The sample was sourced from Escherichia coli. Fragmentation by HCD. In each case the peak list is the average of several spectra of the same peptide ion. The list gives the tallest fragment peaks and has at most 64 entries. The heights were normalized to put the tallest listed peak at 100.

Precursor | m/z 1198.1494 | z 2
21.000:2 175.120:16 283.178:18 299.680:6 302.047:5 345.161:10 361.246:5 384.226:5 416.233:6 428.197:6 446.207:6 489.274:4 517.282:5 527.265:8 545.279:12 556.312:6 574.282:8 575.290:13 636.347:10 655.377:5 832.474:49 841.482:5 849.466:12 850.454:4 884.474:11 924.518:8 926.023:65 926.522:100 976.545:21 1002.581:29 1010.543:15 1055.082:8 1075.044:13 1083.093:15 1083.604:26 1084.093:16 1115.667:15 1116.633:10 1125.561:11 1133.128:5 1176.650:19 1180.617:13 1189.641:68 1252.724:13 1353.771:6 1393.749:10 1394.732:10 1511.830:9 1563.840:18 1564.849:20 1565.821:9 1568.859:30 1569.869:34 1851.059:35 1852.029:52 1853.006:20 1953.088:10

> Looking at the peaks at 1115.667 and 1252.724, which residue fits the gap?
The distance between the peaks is 137.057, which fits the residue mass of histidine (H), 137.059.

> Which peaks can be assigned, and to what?
y1 +R	175.12
y4 +NTV	489.27
y5 +F	636.35
y7 +PV	832.47
y9 +GL	1002.58
y10 +L	1115.67
y11 +H	1252.72
y12 +T	1353.77
y14 +GT	1511.83
y15 +G	1568.86
y18 +PGK	1851.06
y18^2	926.02
y19^2 +T	976.55
y22^2 +GGV	1083.09
b4	345.16
b6 +VT	545.28
b10	884.47
b15	1393.75
b17 +GL	1563.84
b6-18	527.27
a6	517.28
precursor-17^2	1189.64
internal PGK	283.18
internal TPGK	384.23
y18^2 13C	926.52
y22^2 13C	1083.60
y22^2 13C2	1084.09
b15 13C	1394.73
b17 13C	1564.85
y15 13C	1569.87

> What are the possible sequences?
MVGGVTPGKGGTTHLGLPVFNTVR, very strong, 99%

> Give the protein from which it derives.
Succinate--CoA ligase [ADP-forming] subunit alpha (sucD, P0AGE9), residues 35 to 58.